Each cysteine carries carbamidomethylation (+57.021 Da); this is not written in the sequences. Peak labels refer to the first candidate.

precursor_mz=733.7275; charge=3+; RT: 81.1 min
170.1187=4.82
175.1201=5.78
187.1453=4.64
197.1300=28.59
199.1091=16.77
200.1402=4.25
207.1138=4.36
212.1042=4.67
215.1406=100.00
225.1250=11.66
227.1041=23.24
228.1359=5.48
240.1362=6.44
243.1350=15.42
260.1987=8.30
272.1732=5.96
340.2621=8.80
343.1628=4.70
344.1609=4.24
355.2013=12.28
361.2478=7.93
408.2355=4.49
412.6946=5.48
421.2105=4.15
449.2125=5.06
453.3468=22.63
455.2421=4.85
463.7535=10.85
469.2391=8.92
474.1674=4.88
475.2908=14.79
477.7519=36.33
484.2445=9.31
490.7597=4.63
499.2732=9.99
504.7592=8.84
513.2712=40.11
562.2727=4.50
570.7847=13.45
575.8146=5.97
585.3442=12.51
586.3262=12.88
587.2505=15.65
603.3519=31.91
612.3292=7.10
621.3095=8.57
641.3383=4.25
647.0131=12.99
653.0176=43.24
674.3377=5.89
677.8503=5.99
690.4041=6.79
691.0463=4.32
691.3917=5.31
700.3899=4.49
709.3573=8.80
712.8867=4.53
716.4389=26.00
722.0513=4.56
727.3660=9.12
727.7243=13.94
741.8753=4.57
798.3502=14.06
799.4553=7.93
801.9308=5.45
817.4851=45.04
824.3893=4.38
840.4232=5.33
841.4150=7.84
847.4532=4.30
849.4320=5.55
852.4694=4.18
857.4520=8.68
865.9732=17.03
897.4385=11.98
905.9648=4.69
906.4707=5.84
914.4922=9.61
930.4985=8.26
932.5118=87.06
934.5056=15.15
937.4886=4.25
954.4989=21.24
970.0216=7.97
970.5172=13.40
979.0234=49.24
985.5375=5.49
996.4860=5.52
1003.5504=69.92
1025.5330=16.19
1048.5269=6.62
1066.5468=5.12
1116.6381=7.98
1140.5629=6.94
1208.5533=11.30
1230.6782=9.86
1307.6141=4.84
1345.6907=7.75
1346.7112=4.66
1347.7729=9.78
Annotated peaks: 215.1406: a2 | 932.5118: y8 | 1003.5504: y9 | 979.0234: y17^2 | 817.4851: y7 | 653.0176: y17^3 | 603.3519: y5 | 716.4389: y6 | 227.1041: int(PE) | 865.9732: y15^2 | 199.1091: int(PE-CO) | 243.1350: b2 | 475.2908: y4 | 727.7243: prec-H2O^3 | 970.5172: y17-NH3^2 | 586.3262: y5-NH3 | 585.3442: y5-H2O | 355.2013: int(PEK) | 225.1250: b2-H2O | 1230.6782: y11 | 484.2445: int(PEKE) | 727.3660: int(PEKEKD) | 260.1987: y2 | 930.4985: y16^2 | 1116.6381: y10 | 970.0216: y17-H2O^2 | 361.2478: y3 | 985.5375: y9-H2O | 228.1359: int(NL) | 801.9308: y14^2 | 343.1628: int(DNL) | 200.1402: int(NL-CO) | 344.1609: int(QNT)
Sequence: ELPEKEKDNLADTIQNTLK
Match probability: 99%
Formula: C94H159N25O35 | Monoisotopic mass: 2198.1430 Da | Mass error: +8.0 ppm | Cleavages seen: 14 of 18 | Protein's organism: Ixodes scapularis | Precursor neutral mass: 2198.161 Da | Residues the ladder does not order: E1-L2, E6-D8, L18-K19

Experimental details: Organisms in this study: Ixodes scapularis and Oryctolagus cuniculus. The study identifies proteins forming the inner core layer of Ixodes scapularis attachment cement, aiming to find targets whose disruption would prevent tick feeding. Cement was isolated by laser-capture microdissection from cryosections of rabbit skin biopsies at sites where adult female ticks had been attached for 6 h or 24 h, and proteins were identified by LC-MS/MS, with unfed tick mouthparts used for comparison. The sample: extract: urea protein extract, trypsin digest. The proteins underwent trypsin digestion. Instrument used: Q Exactive HF.